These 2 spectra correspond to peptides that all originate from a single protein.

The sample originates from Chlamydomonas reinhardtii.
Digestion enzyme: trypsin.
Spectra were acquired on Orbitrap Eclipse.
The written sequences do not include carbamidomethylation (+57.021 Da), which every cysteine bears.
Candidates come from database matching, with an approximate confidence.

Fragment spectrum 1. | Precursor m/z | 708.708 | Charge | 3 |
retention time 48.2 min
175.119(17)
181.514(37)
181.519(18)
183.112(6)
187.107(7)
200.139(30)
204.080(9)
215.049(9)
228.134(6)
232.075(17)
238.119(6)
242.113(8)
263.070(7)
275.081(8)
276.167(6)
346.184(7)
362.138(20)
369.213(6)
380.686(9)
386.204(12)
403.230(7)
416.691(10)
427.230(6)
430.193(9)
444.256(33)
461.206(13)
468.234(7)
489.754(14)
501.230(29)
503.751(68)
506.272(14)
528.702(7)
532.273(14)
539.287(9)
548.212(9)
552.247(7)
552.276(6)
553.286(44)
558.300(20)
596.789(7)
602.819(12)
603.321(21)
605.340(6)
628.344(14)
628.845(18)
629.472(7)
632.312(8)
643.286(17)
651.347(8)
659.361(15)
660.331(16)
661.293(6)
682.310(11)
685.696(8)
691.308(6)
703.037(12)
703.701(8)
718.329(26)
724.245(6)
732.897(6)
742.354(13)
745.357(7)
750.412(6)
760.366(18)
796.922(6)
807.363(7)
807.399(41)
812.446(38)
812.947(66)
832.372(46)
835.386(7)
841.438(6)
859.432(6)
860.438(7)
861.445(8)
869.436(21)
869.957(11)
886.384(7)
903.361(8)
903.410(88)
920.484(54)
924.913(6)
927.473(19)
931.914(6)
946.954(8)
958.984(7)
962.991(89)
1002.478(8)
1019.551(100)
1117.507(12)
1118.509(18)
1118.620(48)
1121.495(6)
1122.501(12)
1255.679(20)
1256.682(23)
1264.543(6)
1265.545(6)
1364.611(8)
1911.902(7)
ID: AKADDPSALHVVLFQEVER, 99%
Labelled peaks: 175.119 -> y1, 183.112 -> b2-NH3, 200.139 -> b2, 242.113 -> b5-H2O^2+, 369.213 -> int(PSAL), 386.204 -> b4, 403.230 -> y3, 430.193 -> int(KADD), 501.230 -> b5, 503.751 -> b10^2+, 506.272 -> int(PSALH), 532.273 -> y4, 553.286 -> b11^2+, 602.819 -> b12^2+, 605.340 -> int(PSALHV), 628.344 -> y10^2+, 628.845 -> y10^2+ 13C, 659.361 -> b13^2+, 660.331 -> y5, 703.037 -> prec-NH3^3+, 732.897 -> b14^2+, 796.922 -> b15^2+, 807.399 -> y6, 812.446 -> y14^2+, 812.947 -> y14^2+ 13C, 841.438 -> a9, 861.445 -> b16^2+, 869.436 -> b9, 869.957 -> y15^2+, 920.484 -> y7, 927.473 -> y16^2+, 962.991 -> y17^2+, 1019.551 -> y8, 1118.620 -> y9, 1255.679 -> y10, 1256.682 -> y10 13C
Likely co-fragmented peptide: ACTGGTIVVM[Oxidation]DVANCNPATR [z=3] - 232.075 -> b2, 276.167 -> y2, 444.256 -> y4, 548.212 -> b6, 558.300 -> y5, 661.293 -> b7, 718.329 -> y6, 760.366 -> b8, 832.372 -> y7, 859.432 -> b9, 903.410 -> y8, 1002.478 -> y9, 1117.507 -> y10, 1121.495 -> b11, 1264.543 -> y11

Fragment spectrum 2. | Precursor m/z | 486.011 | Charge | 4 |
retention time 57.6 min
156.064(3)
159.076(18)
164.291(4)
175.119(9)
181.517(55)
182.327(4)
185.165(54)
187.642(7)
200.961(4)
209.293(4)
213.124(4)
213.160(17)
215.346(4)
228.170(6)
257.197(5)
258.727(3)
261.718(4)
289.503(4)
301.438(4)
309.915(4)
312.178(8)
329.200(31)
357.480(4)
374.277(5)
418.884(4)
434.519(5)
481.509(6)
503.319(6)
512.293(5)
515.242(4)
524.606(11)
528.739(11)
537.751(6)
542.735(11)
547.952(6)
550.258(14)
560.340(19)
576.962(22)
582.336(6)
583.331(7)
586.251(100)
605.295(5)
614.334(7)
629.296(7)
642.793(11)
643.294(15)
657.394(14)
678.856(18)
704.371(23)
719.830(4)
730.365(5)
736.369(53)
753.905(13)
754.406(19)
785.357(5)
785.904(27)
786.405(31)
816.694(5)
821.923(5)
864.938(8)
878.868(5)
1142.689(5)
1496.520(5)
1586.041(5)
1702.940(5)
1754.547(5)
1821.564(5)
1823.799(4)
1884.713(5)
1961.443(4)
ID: LVSAVDEIRDIM[Oxidation]ASIHR, 99%
Labelled peaks: 175.119 -> y1, 185.165 -> a2, 213.160 -> b2, 312.178 -> y2, 481.509 -> prec-H2O^4+, 512.293 -> y4, 547.952 -> y14^3+, 576.962 -> y15^3+, 582.336 -> y10-CH4SO^2+, 583.331 -> y5, 614.334 -> y10^2+, 678.856 -> y11^2+, 704.371 -> y12-CH4SO^2+, 730.365 -> y6, 736.369 -> y12^2+, 753.905 -> y13-CH4SO^2+, 754.406 -> y13-CH4SO^2+ 13C, 785.904 -> y13^2+, 786.405 -> y13^2+ 13C, 864.938 -> y15^2+

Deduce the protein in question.
Dynein-1-beta heavy chain, flagellar inner arm I1 complex (DHC10, Q9MBF8).